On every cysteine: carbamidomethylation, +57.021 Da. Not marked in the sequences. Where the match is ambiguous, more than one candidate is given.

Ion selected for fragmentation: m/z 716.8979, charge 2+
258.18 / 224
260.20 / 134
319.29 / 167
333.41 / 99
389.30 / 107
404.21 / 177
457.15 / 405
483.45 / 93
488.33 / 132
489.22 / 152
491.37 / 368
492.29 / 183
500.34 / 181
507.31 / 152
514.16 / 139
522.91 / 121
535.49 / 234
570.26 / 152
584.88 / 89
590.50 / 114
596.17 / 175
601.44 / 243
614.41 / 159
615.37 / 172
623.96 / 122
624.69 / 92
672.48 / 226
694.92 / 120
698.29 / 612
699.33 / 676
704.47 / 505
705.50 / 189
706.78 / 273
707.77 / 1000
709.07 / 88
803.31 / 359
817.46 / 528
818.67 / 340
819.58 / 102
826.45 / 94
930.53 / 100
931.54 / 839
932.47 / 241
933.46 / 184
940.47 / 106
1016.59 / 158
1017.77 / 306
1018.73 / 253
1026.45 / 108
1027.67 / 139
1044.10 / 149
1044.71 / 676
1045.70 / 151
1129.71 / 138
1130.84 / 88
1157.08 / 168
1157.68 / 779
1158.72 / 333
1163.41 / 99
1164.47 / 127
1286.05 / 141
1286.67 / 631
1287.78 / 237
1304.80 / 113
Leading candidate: LRTETAMQLLEK
Confidence in the match: 0.99
Modified residues: none | Precursor mass error: +4.0 ppm | Matched intensity: 43% | Protein: Hydroxyethylthiazole kinase (thiM, A0A136WI48) | Protein positions: 99-110 | Neutral mass: 1431.781 Da
Assigned peaks: y3 +LEK at 389.30; y10 at 1163.41; b4 at 500.34; b5 +T at 601.44; b6 +A at 672.48; b7 +M at 803.31; b8 +Q at 931.54; b9 +L at 1044.71; b10 +L at 1157.68; b11 +E at 1286.67; y2-H2O at 258.18; b4-NH3 at 483.45; b9-H2O at 1026.45; b9-NH3 at 1027.67; b9^2 or y9-H2O^2 at 522.91; precursor-H2O^2 at 707.77; b8 iso1 at 932.47; b9 iso1 at 1045.70; b10 iso1 at 1158.72; b11 iso1 at 1287.78

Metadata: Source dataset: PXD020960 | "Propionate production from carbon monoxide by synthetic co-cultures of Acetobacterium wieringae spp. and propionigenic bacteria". Organisms in this study: Acetobacterium wieringae and Anaerotignum neopropionicum DSM 3847. The sample: strain: Acetobacterium wieringae strain JM + Anaerotignum neopropionicum DSM 3847; material: cell pellet; treatment: carbon monoxide with 20 mM acetate; medium: basal medium with 1 mM formate, 0.1 g/L yeast extract, 20 mM acetate, CO/N2/CO2 (50:30:20) headspace; time: day 15; extract: SDS lysate, in-gel trypsin digest; fraction: gel slice 3. Enzyme: trypsin. MS instrument: LTQ Orbitrap | fragmentation: CID. The fragment scans are low resolution (about ±0.5 m/z).